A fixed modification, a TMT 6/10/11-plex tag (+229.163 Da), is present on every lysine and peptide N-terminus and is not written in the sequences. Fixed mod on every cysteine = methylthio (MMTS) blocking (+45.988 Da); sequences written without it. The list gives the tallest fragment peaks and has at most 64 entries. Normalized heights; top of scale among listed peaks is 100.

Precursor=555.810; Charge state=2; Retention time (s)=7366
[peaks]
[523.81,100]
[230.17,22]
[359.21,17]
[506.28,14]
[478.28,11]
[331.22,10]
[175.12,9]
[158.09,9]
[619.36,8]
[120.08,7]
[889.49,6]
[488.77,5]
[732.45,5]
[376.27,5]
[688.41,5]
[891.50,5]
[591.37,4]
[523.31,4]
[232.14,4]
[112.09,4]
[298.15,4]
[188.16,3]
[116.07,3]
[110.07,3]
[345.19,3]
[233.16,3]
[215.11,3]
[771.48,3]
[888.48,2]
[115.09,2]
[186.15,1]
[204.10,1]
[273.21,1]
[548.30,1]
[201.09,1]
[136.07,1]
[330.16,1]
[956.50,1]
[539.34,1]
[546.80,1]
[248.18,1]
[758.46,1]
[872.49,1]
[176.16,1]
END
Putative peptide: EFILM[Oxidation]GR 99%
Formula: C47[13C]4H84N11[15N]O13S; Calculated mass: 1109.6106 Da; Share of listed intensity explained: 78%; Measured neutral mass: 1109.605 Da
Marked peaks: y1 175.12, y2 232.14, b1 359.21, b2 506.28, b3 619.36, b4 732.45, y1-NH3 158.09, y2-NH3 215.11, y6-CH4SO 688.41, a1 331.22, a2 478.28, a3 591.37, p-CH4SO^2+ 523.81, p-H2O^2+ 546.80, Imm-R-NH3 112.09, Imm-F 120.08, cleaved tag 230.17

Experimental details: The study covers Mus musculus and Rattus norvegicus. Digest: trypsin. What were the spectra measured on? Q Exactive HF.